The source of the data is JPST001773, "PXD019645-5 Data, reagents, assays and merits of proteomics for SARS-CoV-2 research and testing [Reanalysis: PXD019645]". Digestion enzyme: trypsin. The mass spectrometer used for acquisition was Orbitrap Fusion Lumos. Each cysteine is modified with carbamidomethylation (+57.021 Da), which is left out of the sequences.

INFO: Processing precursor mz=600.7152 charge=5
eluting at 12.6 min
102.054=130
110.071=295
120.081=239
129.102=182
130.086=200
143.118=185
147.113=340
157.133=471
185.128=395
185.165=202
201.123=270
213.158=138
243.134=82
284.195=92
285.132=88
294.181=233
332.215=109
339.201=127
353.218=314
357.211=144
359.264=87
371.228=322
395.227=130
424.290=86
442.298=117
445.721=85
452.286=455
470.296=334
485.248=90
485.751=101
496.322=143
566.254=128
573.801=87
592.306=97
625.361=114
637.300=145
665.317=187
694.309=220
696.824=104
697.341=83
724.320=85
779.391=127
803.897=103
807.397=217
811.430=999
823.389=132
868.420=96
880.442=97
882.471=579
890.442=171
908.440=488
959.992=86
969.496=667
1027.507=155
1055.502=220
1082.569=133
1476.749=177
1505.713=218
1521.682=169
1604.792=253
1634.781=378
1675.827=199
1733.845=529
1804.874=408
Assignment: LAVIEFHLGVNHIDTEELSAGEEHLVK (confidence 0.90)
Molecular formula: C134H211N35O43; Share of listed intensity explained: 38%; Bonds covered: 11 of 26; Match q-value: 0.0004; Observed mass: 2998.540 Da
Ions assigned:
147.113 → y1
359.264 → y3
496.322 → y4
625.361 → y5
811.430 → y7
882.471 → y8
969.496 → y9
485.248 → y9^2
1082.569 → y10
868.420 → y23^3
185.128 → b2
284.195 → b3
129.102 → y1-H2O
130.086 → y1-NH3
157.133 → a2
102.054 → Imm-E
110.071 → Imm-H
120.081 → Imm-F
485.751 → y9^2 13C